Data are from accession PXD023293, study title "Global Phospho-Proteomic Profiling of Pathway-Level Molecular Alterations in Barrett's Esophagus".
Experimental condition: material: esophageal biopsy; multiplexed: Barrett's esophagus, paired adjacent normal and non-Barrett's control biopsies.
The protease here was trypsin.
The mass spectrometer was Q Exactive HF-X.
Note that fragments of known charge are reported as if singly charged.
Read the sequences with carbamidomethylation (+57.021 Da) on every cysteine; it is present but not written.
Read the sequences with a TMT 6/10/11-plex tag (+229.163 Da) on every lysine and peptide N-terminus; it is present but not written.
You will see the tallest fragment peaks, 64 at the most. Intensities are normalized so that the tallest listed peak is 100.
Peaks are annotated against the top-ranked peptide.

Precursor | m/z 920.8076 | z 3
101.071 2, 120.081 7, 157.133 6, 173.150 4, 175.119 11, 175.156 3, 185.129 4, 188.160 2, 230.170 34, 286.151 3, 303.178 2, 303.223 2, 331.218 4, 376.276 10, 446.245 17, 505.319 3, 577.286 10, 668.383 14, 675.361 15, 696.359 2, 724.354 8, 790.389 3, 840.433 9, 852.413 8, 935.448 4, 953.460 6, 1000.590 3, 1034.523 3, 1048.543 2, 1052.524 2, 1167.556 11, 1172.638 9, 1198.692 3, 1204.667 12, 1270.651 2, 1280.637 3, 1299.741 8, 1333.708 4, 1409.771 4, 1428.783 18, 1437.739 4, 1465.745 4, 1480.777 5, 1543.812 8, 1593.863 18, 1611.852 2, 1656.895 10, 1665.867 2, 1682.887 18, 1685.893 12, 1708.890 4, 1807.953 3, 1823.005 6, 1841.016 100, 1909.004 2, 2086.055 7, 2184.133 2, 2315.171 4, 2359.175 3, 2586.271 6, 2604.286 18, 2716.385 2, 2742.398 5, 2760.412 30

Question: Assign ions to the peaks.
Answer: 175.119 y1 +R | 303.178 y2 +Q | 675.361 y6 | 790.389 y7 +D | 1204.667 y9 +GK | 1333.708 y10 +E | 1480.777 y11 +F | 1593.863 y12 +L | 1708.890 y13 +D | 1807.953 y14 +V | 1909.004 y15 +T | 2184.133 y17 +FQ | 2315.171 y18 +M | 331.218 b1 +T | 446.245 b2 +D | 577.286 b3 +M | 724.354 b4 +F | 852.413 b5 +Q | 953.460 b6 +T | 1052.524 b7 +V | 1167.556 b8 +D | 1280.637 b9 +L | 2086.055 b14 | 2359.175 b17 +MAA | 286.151 y2-NH3 | 935.448 b6-H2O | 1034.523 b7-H2O | 303.223 a1 | 696.359 a4 | 2760.412 prec | 101.071 Q immonium | 120.081 F immonium | 230.170 whole tag

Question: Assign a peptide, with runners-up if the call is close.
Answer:
1. TDMFQTVDLFEGKDMAAVQR - 99%

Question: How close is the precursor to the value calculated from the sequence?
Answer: The calculated m/z is 920.8082, so the error is -0.7 ppm.

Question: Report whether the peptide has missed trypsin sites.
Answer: Missed cleavages: 1; C-terminal to K13.

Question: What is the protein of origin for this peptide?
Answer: Transgelin (TAGLN, Q01995), residues 109 to 128.